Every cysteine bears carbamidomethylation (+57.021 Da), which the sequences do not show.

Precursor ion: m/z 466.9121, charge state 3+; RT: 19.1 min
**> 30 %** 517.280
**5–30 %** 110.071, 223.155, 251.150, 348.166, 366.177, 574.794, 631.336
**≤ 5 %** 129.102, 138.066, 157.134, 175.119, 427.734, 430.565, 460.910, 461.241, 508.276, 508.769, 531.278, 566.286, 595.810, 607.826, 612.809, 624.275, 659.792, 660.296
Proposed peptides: {"HLDPSQRNLYR": "99%"}
Modifications: none; Precursor mass error: -1.4 ppm; Explained intensity: 92%; Bonds covered: 5 of 10; Residues the ladder does not order: P4-L9
Fragment matches: y1 175.119, y8(2+) 517.280, y9(2+) 574.794, y10(2+) 631.336, b2 251.150, b3 366.177, b9(2+) 531.278, b10(2+) 612.809, y8-H2O(2+) 508.276, y8-NH3(2+) 508.769, y9-NH3(2+) 566.286, b3-H2O 348.166, a2 223.155, precursor-H2O(3+) 460.910, precursor-NH3(3+) 461.241, immonium H 110.071

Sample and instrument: Sample details: run type: standard. The fragments were produced by HCD. Origin: chemical peptide synthesis.